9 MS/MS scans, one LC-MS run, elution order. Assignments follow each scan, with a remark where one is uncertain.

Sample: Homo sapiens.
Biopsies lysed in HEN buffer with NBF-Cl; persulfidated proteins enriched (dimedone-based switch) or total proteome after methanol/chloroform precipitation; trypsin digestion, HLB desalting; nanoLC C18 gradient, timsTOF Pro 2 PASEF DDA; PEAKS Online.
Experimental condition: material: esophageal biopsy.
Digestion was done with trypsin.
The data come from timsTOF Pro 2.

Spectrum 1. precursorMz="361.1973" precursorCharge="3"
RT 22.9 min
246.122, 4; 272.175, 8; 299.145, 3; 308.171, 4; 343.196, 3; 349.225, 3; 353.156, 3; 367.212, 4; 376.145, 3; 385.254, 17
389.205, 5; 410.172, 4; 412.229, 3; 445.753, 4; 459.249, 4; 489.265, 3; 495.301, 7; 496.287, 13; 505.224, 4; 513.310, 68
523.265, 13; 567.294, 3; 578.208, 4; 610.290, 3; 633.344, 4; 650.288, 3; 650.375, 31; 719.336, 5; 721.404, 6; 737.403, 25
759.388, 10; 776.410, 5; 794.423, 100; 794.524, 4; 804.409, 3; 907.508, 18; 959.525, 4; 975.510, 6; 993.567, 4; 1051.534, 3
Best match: SSLGSHQLPR
Estimated confidence: 0.99
Other contenders: none
Share of listed intensity explained: 73%
Interpreted peaks: y2+ +PR = 272.175, y3+ +L = 385.254, y4+ +Q = 513.310, y5+ +H = 650.375, y6+ +S = 737.403, y7+ +G = 794.423, y8+ +L = 907.508, y4-H2O+ = 495.301, y4-NH3+ = 496.287, y5-NH3+ = 633.344, y7-H2O+ = 776.410, y7-NH3++ = 389.205, y9-NH3++ = 489.265, int. SHQ = 353.156

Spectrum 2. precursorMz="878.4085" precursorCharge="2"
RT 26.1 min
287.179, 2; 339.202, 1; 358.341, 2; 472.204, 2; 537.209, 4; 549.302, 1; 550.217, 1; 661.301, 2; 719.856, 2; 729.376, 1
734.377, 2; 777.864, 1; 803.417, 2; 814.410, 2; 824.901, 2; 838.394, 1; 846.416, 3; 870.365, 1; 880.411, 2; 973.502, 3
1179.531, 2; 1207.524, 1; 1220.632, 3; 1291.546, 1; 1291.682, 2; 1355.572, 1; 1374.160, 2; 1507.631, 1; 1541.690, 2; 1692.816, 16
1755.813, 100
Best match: TTDM[Oxidation]APSKETEM[Oxidation]ALAK
Estimated confidence: 0.90
Other contenders: none
Share of listed intensity explained: 6%
Interpreted peaks: y11+ = 1220.632, y13++ +M[Oxidation]A = 719.856, b11+ = 1207.524, a11+ = 1179.531, parent-CH4SO++ = 846.416

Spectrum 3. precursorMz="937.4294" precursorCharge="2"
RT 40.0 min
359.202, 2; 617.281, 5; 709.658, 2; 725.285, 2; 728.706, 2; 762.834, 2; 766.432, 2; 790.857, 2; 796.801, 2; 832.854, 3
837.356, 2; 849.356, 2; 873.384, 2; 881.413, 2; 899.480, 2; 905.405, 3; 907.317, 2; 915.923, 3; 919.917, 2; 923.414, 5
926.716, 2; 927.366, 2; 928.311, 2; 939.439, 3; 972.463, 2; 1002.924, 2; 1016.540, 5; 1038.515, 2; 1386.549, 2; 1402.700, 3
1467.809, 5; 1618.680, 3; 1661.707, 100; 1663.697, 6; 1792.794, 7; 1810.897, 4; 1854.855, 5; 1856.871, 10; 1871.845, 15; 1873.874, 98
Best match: IVPTDM[Oxidation]NDQNLEEPSR
Estimated confidence: 0.90
Other contenders: none
Share of listed intensity explained: 34%
Interpreted peaks: y3+ +PSR = 359.202, y5+ +EE = 617.281, y8+ +QNL = 972.463, y14+ = 1661.707

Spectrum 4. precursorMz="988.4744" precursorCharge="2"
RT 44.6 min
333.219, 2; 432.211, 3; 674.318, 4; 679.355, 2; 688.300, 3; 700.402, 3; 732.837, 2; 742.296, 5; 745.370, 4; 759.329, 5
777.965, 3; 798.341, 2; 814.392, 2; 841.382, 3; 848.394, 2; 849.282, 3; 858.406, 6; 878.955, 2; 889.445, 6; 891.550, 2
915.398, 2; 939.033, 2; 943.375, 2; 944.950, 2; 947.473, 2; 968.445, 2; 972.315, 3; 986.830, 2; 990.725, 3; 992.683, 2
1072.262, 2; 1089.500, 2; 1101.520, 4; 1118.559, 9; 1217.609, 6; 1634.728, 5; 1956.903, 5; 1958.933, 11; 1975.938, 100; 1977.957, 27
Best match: SPM[Oxidation]VEQAVQTGSADNLNAK
Estimated confidence: 0.90
Other contenders: none
Share of listed intensity explained: 61%
Interpreted peaks: y7+ = 745.370, y9+ +GS = 889.445, y11+ +QT = 1118.559, y12+ +V = 1217.609, y18++ = 944.950, b6+ = 688.300, b7+ +A = 759.329, b8+ +V = 858.406, y8-H2O+ = 814.392, y11-NH3+ = 1101.520, b7-NH3+ = 742.296, b8-NH3+ = 841.382, b9-H2O+ = 968.445, parent+ = 1975.938

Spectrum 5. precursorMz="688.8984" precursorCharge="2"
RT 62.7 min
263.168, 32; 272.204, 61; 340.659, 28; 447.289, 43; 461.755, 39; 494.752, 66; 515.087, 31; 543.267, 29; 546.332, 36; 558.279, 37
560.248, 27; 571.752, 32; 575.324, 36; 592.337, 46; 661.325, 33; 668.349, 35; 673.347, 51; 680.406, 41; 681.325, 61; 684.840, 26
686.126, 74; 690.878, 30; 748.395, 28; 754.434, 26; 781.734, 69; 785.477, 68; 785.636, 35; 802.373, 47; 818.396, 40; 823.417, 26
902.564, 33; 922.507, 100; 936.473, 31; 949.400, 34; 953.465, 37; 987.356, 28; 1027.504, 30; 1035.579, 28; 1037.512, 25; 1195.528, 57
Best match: EVLLHPLVAETR
Estimated confidence: 0.90
Other contenders: none
Share of listed intensity explained: 17%
Interpreted peaks: y5+ = 575.324, y8+ +HPL = 922.507, y8++ = 461.755, y9+ +L = 1035.579, b5+ = 592.337, y5-NH3+ = 558.279

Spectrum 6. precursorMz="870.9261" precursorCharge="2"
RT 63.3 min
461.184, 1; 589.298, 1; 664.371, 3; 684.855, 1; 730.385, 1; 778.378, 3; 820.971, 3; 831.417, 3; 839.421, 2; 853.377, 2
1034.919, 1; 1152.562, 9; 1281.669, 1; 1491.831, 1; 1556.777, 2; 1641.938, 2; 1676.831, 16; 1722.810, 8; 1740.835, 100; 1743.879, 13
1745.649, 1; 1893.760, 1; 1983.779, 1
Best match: GQM[Oxidation]QKPFEDASFALR
Estimated confidence: 0.90
Other contenders: none
Share of listed intensity explained: 66%
Interpreted peaks: y6+ = 664.371, y10+ = 1152.562, y13++ +M[Oxidation]QK = 778.378, b4+ = 461.184, parent+ = 1740.835

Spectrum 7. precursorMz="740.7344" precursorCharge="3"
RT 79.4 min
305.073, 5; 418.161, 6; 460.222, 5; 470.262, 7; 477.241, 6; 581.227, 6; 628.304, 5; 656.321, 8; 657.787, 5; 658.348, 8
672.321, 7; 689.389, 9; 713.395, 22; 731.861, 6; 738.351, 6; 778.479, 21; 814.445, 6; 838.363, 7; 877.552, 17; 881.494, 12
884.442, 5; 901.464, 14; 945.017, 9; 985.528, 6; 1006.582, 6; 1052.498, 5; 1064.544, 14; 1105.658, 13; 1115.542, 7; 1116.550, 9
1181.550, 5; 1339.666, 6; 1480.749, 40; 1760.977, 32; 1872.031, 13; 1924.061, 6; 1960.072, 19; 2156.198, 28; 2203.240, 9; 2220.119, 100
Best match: M[Oxidation]LAQPLKDSDVEVYNIIKK
Estimated confidence: 0.90
Other contenders: none
Share of listed intensity explained: 32%
Interpreted peaks: y6+ = 778.479, y7+ +V = 877.552, y8+ +E = 1006.582, y9+ +V = 1105.658, y15+ = 1760.977, y16++ +Q = 945.017, y17+ +A = 1960.072, b4+ = 460.222, b10+ = 1115.542, b12++ +VE = 672.321, y16-NH3+ = 1872.031, int. PLKDSD = 656.321, b10+ isotope = 1116.550

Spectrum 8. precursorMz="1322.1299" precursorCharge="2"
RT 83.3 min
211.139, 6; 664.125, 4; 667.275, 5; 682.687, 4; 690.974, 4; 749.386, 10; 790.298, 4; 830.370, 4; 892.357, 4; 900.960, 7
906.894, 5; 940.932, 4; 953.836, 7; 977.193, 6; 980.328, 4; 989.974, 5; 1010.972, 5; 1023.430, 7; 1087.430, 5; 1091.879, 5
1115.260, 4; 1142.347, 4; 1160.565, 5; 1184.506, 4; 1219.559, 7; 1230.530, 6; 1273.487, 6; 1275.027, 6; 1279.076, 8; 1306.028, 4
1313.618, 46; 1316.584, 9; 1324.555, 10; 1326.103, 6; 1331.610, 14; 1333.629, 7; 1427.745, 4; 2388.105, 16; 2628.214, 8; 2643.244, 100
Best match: FEEVEEEPEVIPGPPSESPGM[Oxidation]LTK
Estimated confidence: 0.60
Other contenders: none of these (0.40)
Interpreted peaks: y7+ = 749.386, y13+ = 1313.618, b7+ = 892.357, parent+ = 2643.244

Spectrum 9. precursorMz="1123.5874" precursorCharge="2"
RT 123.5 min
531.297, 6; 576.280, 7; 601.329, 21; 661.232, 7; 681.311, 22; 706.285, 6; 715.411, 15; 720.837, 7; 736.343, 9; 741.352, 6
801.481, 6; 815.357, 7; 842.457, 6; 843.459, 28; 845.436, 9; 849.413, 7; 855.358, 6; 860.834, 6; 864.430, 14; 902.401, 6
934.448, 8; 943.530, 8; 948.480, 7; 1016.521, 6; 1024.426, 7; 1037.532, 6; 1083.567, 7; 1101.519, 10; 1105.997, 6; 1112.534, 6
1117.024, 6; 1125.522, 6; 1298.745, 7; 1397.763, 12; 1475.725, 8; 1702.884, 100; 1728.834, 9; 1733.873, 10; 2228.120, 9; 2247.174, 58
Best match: IM[Oxidation]QEAFLVQEVVELPVTER
Estimated confidence: 0.90
Other contenders: none
Share of listed intensity explained: 17%
Interpreted peaks: y5+ = 601.329, y7+ +EL = 843.459, y12+ = 1397.763, b6+ = 736.343, b7+ +L = 849.413, b8+ +V = 948.480